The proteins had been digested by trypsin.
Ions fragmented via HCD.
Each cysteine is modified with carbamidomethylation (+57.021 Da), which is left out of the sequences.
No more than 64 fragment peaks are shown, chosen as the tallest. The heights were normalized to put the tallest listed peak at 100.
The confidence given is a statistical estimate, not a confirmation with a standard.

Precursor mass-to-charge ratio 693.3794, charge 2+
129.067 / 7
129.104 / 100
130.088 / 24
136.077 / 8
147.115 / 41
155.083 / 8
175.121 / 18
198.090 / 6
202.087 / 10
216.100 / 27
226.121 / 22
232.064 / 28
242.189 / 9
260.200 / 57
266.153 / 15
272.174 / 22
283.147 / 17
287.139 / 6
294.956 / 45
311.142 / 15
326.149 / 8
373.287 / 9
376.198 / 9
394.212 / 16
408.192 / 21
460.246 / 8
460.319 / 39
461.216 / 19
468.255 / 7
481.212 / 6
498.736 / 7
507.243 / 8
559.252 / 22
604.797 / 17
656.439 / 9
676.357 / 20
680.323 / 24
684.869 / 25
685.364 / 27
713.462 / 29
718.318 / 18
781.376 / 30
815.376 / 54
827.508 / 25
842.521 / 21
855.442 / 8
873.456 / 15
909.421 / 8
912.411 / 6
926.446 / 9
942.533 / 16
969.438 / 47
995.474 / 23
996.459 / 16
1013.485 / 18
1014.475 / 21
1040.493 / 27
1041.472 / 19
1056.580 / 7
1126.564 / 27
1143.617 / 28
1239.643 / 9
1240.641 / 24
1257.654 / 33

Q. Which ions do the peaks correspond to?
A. 147.115 -> y1 +K, 260.200 -> y2 +L, 373.287 -> y3 +I, 460.319 -> y4 +S, 656.439 -> y6 +PV, 713.462 -> y7 +G, 827.508 -> y8 +N, 942.533 -> y9 +D, 1056.580 -> y10 +N, 1143.617 -> y11 +S, 1257.654 -> y12 +N, 559.252 -> b5, 926.446 -> b9, 1013.485 -> b10 +S, 507.243 -> b10^2, 1126.564 -> b11 +I, 1239.643 -> b12 +L, 129.104 -> y1-H2O, 130.088 -> y1-NH3, 242.189 -> y2-H2O, 1240.641 -> y12-NH3, 226.121 -> b2-NH3, 909.421 -> b9-NH3, 995.474 -> b10-H2O, 996.459 -> b10-NH3, 498.736 -> b10-NH3^2, 684.869 -> p-NH3^2, 685.364 -> p-NH3^2 isotope

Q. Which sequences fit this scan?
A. KNSNDNGPVSILK
Chance of being right: 99%
Next best: none close